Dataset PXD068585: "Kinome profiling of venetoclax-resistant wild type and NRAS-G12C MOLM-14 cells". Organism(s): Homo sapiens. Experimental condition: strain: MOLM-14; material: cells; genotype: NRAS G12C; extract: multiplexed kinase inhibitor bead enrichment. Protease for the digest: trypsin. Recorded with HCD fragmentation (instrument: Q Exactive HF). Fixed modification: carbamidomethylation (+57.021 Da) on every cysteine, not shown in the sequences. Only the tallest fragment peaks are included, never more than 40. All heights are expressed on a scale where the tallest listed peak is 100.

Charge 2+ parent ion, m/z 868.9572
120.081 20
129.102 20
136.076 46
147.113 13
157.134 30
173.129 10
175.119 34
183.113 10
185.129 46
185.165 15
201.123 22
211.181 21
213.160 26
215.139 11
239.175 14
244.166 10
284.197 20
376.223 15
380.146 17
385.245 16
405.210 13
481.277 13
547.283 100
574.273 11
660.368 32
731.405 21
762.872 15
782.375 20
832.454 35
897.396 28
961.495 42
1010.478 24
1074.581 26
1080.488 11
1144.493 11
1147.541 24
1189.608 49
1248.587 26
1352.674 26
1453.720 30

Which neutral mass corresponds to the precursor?
1735.900 Da, found by subtracting 1.00728 from the m/z and multiplying the difference by 2.

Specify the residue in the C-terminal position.
R = arginine.

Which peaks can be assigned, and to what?
imm(Y) = 136.076, a2 = 157.134, internal VT-CO = 173.129, y1 = 175.119, internal VT-H2O = 183.113, b2 = 185.129, internal LV-CO = 185.165, internal VT = 201.123, internal LV = 213.160, b3 = 284.197, internal TYD = 380.146, b4 = 385.245, y5 = 547.283, y6 = 660.368, y7 = 731.405, y8 = 832.454, y9 = 961.495, y10 = 1074.581, y11 = 1189.608, y12 = 1352.674, y13 = 1453.720

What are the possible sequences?
ALVTYDLETAIPSSTR
Posterior probability: 99%
Other possibilities: none close

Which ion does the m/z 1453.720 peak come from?
The peak at m/z 1453.720 comes from y13, that is, the last 13 residues (TYDLETAIPSSTR), charge 1+.

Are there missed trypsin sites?
No missed cleavages.